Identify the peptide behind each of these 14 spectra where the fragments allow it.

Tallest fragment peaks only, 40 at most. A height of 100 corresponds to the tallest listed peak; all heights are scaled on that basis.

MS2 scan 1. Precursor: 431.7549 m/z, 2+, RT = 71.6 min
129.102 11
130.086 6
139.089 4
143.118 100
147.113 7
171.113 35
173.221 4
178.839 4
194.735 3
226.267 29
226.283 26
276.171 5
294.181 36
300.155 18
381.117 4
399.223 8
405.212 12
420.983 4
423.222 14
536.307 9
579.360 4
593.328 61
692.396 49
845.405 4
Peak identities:
- 147.11: y1 +K
- 423.22: y3 +LM[+31.9898]
- 593.33: y5 +AV
- 692.40: y6 +V
- 171.11: b2 +IG
- 129.10: y1-H2O
- 130.09: y1-NH3
- 405.21: y3-H2O
- 143.12: a2
Proposed sequence: IGVAVLM[+31.9898]K (confidence 0.85)
Modifications: dioxidation on M7
Calculated mass: 861.4994 Da
Matched intensity: 65%
Bonds covered: 4 of 7

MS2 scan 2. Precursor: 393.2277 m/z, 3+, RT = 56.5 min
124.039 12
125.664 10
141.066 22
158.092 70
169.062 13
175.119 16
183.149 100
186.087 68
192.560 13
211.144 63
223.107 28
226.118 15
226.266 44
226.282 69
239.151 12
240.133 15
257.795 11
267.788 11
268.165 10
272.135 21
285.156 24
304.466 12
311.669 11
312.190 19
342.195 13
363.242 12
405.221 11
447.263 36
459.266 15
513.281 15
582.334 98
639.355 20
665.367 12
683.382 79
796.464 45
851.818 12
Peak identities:
- 175.12: y1 +R
- 582.33: y5
- 683.38: y6 +T
- 342.20: y6²⁺
- 796.46: y7 +I
- 447.26: y8²⁺ +P
- 186.09: b2 +NA
- 285.16: b3 +V
- 272.14: y2-NH3
- 665.37: y6-H2O
- 169.06: b2-NH3
- 158.09: a2
- 183.15: internal-PI-CO
- 211.14: internal-PI
- 268.17: internal-AVP
- 312.19: internal-PIT
Proposed sequence: NAVPITPT[-18.0106]LNR (confidence 0.85)
Modifications: dehydration on T8
Calculated mass: 1176.6615 Da
Matched intensity: 65%
Bonds covered: 6 of 10

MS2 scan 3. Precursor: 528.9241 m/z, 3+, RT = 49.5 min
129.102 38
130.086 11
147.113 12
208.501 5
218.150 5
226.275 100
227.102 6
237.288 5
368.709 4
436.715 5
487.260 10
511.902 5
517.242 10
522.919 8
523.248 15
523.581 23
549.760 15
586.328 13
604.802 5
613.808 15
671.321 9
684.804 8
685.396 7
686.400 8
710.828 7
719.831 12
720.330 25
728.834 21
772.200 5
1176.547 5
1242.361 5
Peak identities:
- 147.11: y1 +K
- 218.15: y2 +A
- 436.72: y8²⁺
- 549.76: y10²⁺ +PE
- 613.81: y11²⁺ +K
- 671.32: y12²⁺ +D
- 728.83: y13²⁺ +D
- 719.83: b13²⁺
- 129.10: y1-H2O
- 130.09: y1-NH3
- 604.80: y11-H2O²⁺
- 227.10: b2-NH3
- 710.83: b13-H2O²⁺
- 522.92: parent-H2O³⁺
- 523.25: parent-NH3³⁺
- 523.58: parent-NH3³⁺ iso1
Proposed sequence: KDDKPEGGFEILAK and a calcium ion in place of two protons (+37.947 Da), position not fixed by the fragments (confidence 0.90)

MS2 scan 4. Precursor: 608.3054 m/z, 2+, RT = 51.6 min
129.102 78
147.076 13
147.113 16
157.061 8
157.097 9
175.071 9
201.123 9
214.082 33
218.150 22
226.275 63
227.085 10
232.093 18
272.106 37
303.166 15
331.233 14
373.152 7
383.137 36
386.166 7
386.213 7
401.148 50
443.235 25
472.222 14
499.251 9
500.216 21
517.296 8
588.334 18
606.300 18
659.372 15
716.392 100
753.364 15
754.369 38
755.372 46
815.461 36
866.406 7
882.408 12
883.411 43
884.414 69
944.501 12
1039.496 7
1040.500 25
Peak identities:
- 147.11: y1 +K
- 218.15: y2 +A
- 331.23: y3 +I
- 517.30: y5 +AD
- 588.33: y6 +A
- 659.37: y7 +A
- 716.39: y8 +G
- 815.46: y9 +V
- 944.50: y10 +E
- 272.11: b2 +C[+39.9949]K
- 401.15: b3 +E
- 500.22: b4 +V
- 129.10: y1-H2O
- 201.12: y2-NH3
- 383.14: b3-H2O
- 373.15: a3
- 472.22: a4
- 157.10: internal-VG
Proposed sequence: C[+39.9949]KEVGAAADIAK (confidence 0.75)

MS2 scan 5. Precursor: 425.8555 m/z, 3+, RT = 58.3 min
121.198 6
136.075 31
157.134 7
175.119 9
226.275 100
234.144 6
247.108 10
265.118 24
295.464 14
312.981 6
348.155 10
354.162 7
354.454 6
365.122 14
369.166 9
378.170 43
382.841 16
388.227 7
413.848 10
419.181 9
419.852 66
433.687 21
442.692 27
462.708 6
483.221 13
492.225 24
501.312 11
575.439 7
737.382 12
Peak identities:
- 175.12: y1 +R
- 388.23: y3 +NV
- 501.31: y4 +L
- 378.17: y6²⁺ +SE[+37.9469]
- 442.69: y7²⁺ +E
- 295.46: y7³⁺
- 492.23: y8²⁺ +V
- 382.84: y9³⁺ +Y
- 369.17: y6-H2O²⁺
- 433.69: y7-H2O²⁺
- 483.22: y8-H2O²⁺
- 265.12: a2
- 419.85: parent-H2O³⁺
- 136.08: imm(Y)
Proposed sequence: EYVESELNVR with a calcium ion in place of two protons (+37.947 Da); the site is not settled (confidence 0.90)

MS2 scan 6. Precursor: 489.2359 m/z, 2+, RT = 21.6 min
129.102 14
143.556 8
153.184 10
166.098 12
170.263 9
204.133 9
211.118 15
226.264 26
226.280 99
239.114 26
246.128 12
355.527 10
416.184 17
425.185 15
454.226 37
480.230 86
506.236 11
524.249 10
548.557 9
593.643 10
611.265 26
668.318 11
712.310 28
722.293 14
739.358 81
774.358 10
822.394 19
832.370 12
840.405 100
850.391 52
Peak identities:
- 204.13: y2 +GK
- 454.23: y4 +VE[+21.9819]
- 668.32: y6 +VD
- 739.36: y7 +A
- 840.41: y8 +T
- 239.11: b2 +HT
- 524.25: b5 +AVD
- 416.18: b8²⁺ +VE[+21.9819]G
- 129.10: y1-H2O
- 822.39: y8-H2O
- 506.24: b5-H2O
- 211.12: a2
- 480.23: parent-H2O²⁺
Proposed sequence: HTAVDVEGK + a sodium ion in place of a proton (+21.982 Da) (site open) (confidence 0.90)

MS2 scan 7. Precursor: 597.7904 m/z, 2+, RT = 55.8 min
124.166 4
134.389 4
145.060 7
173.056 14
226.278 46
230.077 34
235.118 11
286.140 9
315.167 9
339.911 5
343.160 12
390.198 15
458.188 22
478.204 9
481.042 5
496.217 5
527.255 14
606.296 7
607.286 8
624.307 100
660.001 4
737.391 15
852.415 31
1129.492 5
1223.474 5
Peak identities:
- 390.20: y3 +NEK
- 527.26: y4 +H
- 624.31: y5 +P
- 737.39: y6 +I
- 852.42: y7 +D
- 173.06: b2 +DG
- 230.08: b3 +G
- 343.16: b4 +L
- 458.19: b5 +D
- 606.30: y5-H2O
- 607.29: y5-NH3
- 145.06: a2
- 315.17: a4
- 235.12: internal-PH
- 286.14: internal-GLD
- 478.20: internal-PHNE
Proposed sequence: DGGLDIPHNEK (confidence 0.99)
Modifications: none
Calculated mass: 1193.5677 Da
Matched intensity: 79%
Bonds covered: 7 of 10

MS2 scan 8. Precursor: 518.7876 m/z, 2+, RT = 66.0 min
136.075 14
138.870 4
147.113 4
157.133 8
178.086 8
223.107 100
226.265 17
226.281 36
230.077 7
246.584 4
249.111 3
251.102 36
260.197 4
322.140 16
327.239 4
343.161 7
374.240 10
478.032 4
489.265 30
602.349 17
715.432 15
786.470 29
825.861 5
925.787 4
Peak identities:
- 147.11: y1 +K
- 260.20: y2 +L
- 374.24: y3 +N
- 489.27: y4 +N[+0.9840]
- 602.35: y5 +I
- 715.43: y6 +L
- 786.47: y7 +A
- 251.10: b2 +SY
- 322.14: b3 +A
- 223.11: a2
- 230.08: internal-N[+0.9840]N
- 343.16: internal-IN[+0.9840]N
- 136.08: imm(Y)
Proposed sequence: SYALIN[+0.9840]NLK (confidence 0.95)
Modifications: deamidation on N6
Calculated mass: 1035.5601 Da
Matched intensity: 75%
Bonds covered: 7 of 8

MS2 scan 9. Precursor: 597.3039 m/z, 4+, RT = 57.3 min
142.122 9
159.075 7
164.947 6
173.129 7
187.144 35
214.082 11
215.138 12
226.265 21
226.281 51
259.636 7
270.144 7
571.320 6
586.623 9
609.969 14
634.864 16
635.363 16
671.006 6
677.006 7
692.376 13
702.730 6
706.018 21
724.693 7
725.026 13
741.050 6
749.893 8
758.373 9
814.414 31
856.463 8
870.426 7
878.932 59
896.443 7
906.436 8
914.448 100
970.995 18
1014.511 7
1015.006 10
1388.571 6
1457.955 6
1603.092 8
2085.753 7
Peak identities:
- 856.46: y7
- 634.86: y11²⁺
- 692.38: y12²⁺ +D
- 749.89: y13²⁺ +D
- 878.93: y15²⁺ +EE
- 914.45: y16²⁺ +A
- 609.97: y16³⁺
- 971.00: y17²⁺ +L
- 1014.51: y18²⁺ +S
- 724.69: y20³⁺ +GS
- 758.37: y21³⁺ +T
- 215.14: b2 +IT
- 870.43: b9-H2O
- 906.44: b18-H2O²⁺
- 187.14: a2
- 159.08: internal-TG
- 635.36: y11²⁺ iso1
- 725.03: y20³⁺ iso1
- 1015.01: y18²⁺ iso1
Proposed sequence: ITGSSLAEEDDKAGRPTTPWVR (confidence 0.99)
Modifications: none
Calculated mass: 2385.1925 Da
Matched intensity: 60%
Bonds covered: 10 of 21

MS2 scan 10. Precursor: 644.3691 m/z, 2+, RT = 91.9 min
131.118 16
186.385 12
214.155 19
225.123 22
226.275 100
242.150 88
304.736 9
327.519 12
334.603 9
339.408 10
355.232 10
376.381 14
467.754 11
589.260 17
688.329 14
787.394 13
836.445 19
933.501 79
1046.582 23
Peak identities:
- 836.45: y7
- 933.50: y8 +P
- 1046.58: y9 +L
- 242.15: b2 +IQ
- 355.23: b3 +L
- 225.12: b2-NH3
- 214.16: a2
- 589.26: internal-PSW[+3.9949]VD
- 688.33: internal-PSW[+3.9949]VDV
Proposed sequence: IQLPSW[+3.9949]VDVVK (confidence 0.35)

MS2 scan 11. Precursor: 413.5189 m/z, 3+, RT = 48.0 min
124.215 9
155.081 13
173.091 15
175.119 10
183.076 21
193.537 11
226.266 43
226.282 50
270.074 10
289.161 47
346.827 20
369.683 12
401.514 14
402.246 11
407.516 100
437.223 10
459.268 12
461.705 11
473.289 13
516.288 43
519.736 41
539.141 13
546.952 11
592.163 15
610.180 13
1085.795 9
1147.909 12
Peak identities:
- 175.12: y1 +R
- 289.16: y3 +GG
- 402.25: y4 +L
- 459.27: y5 +G
- 516.29: y6 +G
- 519.74: y12²⁺
- 346.83: y12³⁺
- 539.14: b6
- 610.18: b7 +A
- 183.08: b2-H2O
- 592.16: b7-H2O
- 173.09: a2
- 407.52: parent-H2O³⁺
Proposed sequence: EAGGGEALGGLGGR, carrying a calcium ion in place of two protons (+37.947 Da) at an undetermined site (confidence 0.90)

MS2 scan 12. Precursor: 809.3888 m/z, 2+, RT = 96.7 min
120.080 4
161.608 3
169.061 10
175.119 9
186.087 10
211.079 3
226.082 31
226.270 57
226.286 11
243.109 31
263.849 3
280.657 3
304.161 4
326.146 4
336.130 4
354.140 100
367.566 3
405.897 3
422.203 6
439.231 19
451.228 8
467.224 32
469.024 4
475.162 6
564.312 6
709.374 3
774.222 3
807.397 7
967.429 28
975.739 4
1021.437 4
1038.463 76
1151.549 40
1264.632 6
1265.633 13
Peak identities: nothing assigned
Proposed sequence: unknown

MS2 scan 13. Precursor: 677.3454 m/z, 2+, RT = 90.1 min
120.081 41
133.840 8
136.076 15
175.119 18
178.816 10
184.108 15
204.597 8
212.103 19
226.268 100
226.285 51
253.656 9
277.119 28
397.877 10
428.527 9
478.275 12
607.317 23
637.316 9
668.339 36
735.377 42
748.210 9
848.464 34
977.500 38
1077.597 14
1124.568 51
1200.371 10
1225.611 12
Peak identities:
- 175.12: y1 +R
- 478.28: y3 +W[+3.9949]L
- 607.32: y4 +E
- 735.38: y5 +Q
- 848.46: y6 +L
- 977.50: y7 +E
- 1124.57: y8 +F
- 1225.61: y9 +T
- 212.10: b2-H2O
- 668.34: parent-H2O²⁺
- 277.12: internal-FE
- 120.08: imm(F)
Proposed sequence: QTFELQEW[+3.9949]LR (confidence 0.90)
Modifications: oxidation to kynurenine on W8
Calculated mass: 1352.6725 Da
Matched intensity: 56%
Bonds covered: 8 of 9

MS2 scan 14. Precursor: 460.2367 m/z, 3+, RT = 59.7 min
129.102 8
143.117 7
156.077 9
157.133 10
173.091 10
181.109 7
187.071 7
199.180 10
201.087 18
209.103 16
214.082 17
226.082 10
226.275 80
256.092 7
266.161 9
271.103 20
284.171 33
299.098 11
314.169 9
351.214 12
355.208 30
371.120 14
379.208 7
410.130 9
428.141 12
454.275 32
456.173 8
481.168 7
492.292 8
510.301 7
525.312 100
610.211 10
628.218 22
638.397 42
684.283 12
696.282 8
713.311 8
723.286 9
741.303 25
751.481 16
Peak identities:
- 284.17: y2 +HK
- 355.21: y3 +A
- 454.28: y4 +V
- 525.31: y5 +A
- 638.40: y6 +L
- 751.48: y7 +L
- 299.10: b4
- 428.14: b5 +E
- 628.22: b7 +AE
- 741.30: b8 +L
- 129.10: y1-H2O
- 266.16: y2-H2O
- 410.13: b5-H2O
- 481.17: b6-H2O
- 610.21: b7-H2O
- 723.29: b8-H2O
- 214.08: a3
- 271.10: a4
- 713.31: a8
- 173.09: internal-EA-CO
- 181.11: internal-AH-CO
- 187.07: internal-GE
- 201.09: internal-EA
- 209.10: internal-AH
- 256.09: internal-S[-18.0106]GE
- 314.17: internal-AEL
- 371.12: internal-DS[-18.0106]GE
- 379.21: internal-AVAH
Proposed sequence: GDS[-18.0106]GEAELLAVAHK (confidence 0.35) / GD[-18.0106]SGEAELLAVAHK (confidence 0.30) / GDSGE[-18.0106]AELLAVAHK (confidence 0.20)

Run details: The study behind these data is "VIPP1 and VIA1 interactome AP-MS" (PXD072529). Species listed for the study: Synechocystis sp. PCC 6803 and Chlamydomonas reinhardtii. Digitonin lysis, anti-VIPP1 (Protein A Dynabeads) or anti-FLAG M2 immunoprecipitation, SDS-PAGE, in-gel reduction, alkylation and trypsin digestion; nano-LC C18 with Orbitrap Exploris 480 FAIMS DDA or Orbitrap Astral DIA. Recorded for this sample: extract: co-immunoprecipitation eluate, in-gel trypsin digest. Cleaved with trypsin. How were the ions fragmented? By HCD.